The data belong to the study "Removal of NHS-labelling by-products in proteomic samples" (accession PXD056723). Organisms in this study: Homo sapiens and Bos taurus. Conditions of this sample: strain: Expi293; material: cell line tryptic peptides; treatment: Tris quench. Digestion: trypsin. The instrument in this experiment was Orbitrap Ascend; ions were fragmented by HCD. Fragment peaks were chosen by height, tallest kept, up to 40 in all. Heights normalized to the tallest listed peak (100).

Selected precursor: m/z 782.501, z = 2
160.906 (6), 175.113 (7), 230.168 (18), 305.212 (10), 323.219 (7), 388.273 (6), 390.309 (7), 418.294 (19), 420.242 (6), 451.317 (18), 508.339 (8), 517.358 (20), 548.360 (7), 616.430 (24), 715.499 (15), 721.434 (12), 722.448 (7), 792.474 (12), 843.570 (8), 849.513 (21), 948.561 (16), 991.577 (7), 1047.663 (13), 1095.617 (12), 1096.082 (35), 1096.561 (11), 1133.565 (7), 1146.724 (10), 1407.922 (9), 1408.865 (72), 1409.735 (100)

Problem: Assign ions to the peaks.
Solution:
- 451.32: y1
- 508.34: y2
- 721.43: y5
- 792.47: y6
- 849.51: y7
- 948.56: y8
- 1047.66: y9
- 1146.72: y10
- 418.29: b1
- 517.36: b2
- 616.43: b3
- 715.50: b4
- 843.57: b6
- 390.31: a1
- 305.21: tag ion

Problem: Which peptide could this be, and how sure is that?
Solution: (+304.21)-LVVVGAGGVGK(+304.21) (confidence 99%)